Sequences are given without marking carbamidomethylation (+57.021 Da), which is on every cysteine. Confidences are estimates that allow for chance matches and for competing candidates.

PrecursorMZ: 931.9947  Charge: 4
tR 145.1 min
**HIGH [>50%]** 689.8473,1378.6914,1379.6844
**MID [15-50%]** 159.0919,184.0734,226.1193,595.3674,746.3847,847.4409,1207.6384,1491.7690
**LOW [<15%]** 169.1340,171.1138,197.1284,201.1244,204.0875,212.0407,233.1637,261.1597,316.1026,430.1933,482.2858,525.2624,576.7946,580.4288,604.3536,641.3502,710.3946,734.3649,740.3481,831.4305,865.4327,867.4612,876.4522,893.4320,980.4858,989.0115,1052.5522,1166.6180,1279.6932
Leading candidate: LFAGLPHMWLLNLGWNSLAVLPETGFHDLHGLR
Certainty: 90%
PTMs: none
Elemental formula: C176H262N46O42S
Calculated mass: 3723.9500 Da
Precursor error: -0.1 ppm
Share of listed intensity explained: 68%
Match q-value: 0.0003
Protein's organism: Salmo salar
Measured neutral mass: 3723.950 Da
Ion assignments:
immonium W 159.0919
int(GL) 171.1138
int(SL) 201.1244
a2 233.1637
b2 261.1597
y4 482.2858
y10^2+ 576.7946
y5 595.3674
y12^2+ 689.8473
y6 710.3946
y13^2+ 746.3847
y15^2+ 831.4305
y7 847.4409
b8 867.4612
b10 1166.6180
b11 1279.6932
y12 1378.6914
y12 13C 1379.6844
y13 1491.7690

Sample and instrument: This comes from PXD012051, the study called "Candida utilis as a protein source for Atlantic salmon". Sample source (organism): Salmo salar. Sample details: material: blood plasma. The digest was prepared with trypsin. The mass spectrometer was Q Exactive.